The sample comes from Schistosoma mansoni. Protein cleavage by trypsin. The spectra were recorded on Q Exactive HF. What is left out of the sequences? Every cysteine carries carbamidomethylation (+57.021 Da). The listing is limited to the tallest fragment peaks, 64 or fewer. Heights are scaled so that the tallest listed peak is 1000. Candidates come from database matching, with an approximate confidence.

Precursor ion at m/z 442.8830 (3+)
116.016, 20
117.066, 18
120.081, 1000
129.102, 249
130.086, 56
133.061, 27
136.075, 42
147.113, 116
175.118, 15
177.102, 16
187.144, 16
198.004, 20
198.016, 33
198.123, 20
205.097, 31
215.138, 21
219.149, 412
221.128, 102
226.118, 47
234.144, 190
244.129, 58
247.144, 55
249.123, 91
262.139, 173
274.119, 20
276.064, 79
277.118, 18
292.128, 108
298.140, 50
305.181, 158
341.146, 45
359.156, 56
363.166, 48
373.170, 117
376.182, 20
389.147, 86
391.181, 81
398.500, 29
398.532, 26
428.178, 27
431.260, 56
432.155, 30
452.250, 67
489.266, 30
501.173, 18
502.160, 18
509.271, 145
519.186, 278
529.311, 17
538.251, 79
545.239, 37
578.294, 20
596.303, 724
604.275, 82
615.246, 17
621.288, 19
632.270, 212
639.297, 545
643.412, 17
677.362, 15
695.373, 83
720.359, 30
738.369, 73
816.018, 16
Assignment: DKDCLVSGFASK, probability 0.99
PTMs: only the fixed ones
Monoisotopic mass: 1325.6286 Da
Mass error: -1.0 ppm
Intensity explained: 64%
Cleavages seen: 10 of 11
Residues the ladder does not order: D1-K2
Identified fragments: 120.081: imm F | 596.303: y6 | 519.186: b4 | 129.102: y1-H2O | 632.270: b5 | 234.144: y2 | 305.181: y3 | 509.271: y5 | 147.113: y1 | 292.128: internal SGF | 389.147: internal DCL | 695.373: y7 | 604.275: a5 | 538.251: b10-H2O²⁺ | 276.064: internal DC | 452.250: y4 | 244.129: b2 | 130.086: y1-NH3 | 359.156: b3 | 363.166: internal SGFA | 226.118: b2-H2O | 341.146: b3-H2O | 205.097: internal GF | 274.119: internal CL | 578.294: y6-H2O | 501.173: b4-H2O | 502.160: b4-NH3 | 615.246: b5-NH3 | 177.102: internal GF-CO | 677.362: y7-H2O